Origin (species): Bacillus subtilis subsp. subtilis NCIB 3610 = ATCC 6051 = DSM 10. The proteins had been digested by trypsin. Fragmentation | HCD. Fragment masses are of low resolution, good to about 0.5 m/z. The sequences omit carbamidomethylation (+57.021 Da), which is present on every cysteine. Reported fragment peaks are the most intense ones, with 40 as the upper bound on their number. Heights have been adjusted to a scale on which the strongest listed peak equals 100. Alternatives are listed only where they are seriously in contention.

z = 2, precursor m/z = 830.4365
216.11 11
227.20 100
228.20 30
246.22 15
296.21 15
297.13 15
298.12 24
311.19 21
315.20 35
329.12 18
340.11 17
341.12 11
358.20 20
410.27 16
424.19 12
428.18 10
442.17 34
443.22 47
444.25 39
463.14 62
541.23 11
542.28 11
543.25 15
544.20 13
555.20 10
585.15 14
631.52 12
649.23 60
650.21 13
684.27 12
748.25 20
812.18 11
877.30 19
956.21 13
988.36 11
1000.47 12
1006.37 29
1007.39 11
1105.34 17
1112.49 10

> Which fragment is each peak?
463.14 = y5; 649.23 = y6; 748.25 = y7; 877.30 = y8; 1006.37 = y9; 1105.34 = y10; 227.20 = b2; 340.11 = b3; 555.20 = b5; 988.36 = y9-H2O; 650.21 = y6 M+1; 1007.39 = y9 M+1

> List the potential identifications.
LLLNTVEEVWKDGGS (prob. 0.99)

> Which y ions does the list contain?
y5, y6, y7, y8, y9 and y10.

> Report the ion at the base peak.
That peak, m/z 227.20, is b2: the first 2 residues (LL), charge 1+.